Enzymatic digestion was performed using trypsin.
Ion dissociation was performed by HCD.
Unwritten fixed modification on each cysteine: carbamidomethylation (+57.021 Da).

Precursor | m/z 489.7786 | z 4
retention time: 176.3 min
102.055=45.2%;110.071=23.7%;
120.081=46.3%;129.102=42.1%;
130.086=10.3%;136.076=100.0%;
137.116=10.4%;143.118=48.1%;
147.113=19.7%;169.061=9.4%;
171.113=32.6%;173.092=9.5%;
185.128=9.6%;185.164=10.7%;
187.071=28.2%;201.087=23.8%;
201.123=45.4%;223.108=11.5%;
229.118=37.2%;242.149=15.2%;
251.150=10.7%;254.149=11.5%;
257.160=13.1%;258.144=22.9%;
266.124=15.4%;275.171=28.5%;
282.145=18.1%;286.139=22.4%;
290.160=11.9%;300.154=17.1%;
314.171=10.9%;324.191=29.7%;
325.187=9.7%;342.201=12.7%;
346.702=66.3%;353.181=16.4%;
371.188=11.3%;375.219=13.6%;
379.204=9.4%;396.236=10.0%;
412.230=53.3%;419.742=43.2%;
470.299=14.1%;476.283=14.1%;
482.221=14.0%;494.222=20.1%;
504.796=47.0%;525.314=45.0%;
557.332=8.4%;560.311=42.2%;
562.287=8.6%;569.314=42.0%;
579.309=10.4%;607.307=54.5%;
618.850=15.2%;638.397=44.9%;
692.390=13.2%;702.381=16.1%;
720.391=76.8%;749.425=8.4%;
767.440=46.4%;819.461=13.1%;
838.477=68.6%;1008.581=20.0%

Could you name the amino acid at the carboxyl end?
K, that is, lysine.

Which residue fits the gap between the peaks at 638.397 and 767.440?
A residue mass of 129.043, that of glutamate (E), matches the observed gap of 129.043.

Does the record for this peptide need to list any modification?
The answer is no.

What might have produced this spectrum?
YSKDLLVEGLAEILHQK (99%)

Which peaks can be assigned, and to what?
102.055 -> E immonium, 110.071 -> H immonium, 129.102 -> y1-H2O, 130.086 -> y1-NH3, 136.076 -> Y immonium, 143.118 -> internal-GL-CO, 147.113 -> y1, 169.061 -> internal-EG-H2O, 171.113 -> internal-GL, 173.092 -> internal-AE-CO, 185.128 -> internal-LA, 187.071 -> internal-EG, 201.087 -> internal-AE, 201.123 -> internal-DL-CO, 223.108 -> a2, 229.118 -> internal-DL, 242.149 -> internal-GLA, 251.150 -> internal-LH, 257.160 -> y2-H2O, 258.144 -> y2-NH3, 266.124 -> internal-HQ, 275.171 -> y2, 282.145 -> internal-EGL-H2O, 286.139 -> internal-VEG, 300.154 -> internal-EGL, 314.171 -> internal-LAE, 342.201 -> internal-DLL, 375.219 -> y6-H2O^2, 412.230 -> y3, 419.742 -> y7^2, 470.299 -> internal-KDLL, 476.283 -> y8^2, 494.222 -> b4, 504.796 -> y9^2, 525.314 -> y4, 560.311 -> y10-H2O^2, 569.314 -> y10^2, 579.309 -> a5, 607.307 -> b5, 618.850 -> y11^2, 638.397 -> y5, 702.381 -> b6-H2O, 720.391 -> b6, 749.425 -> y6-H2O, 767.440 -> y6, 819.461 -> b7, 838.477 -> y7, 1008.581 -> y9

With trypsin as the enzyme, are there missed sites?
It contains 1, located after K3.

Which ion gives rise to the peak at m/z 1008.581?
What appears at m/z 1008.581 is y9, namely the last 9 residues (GLAEILHQK), charge 1+.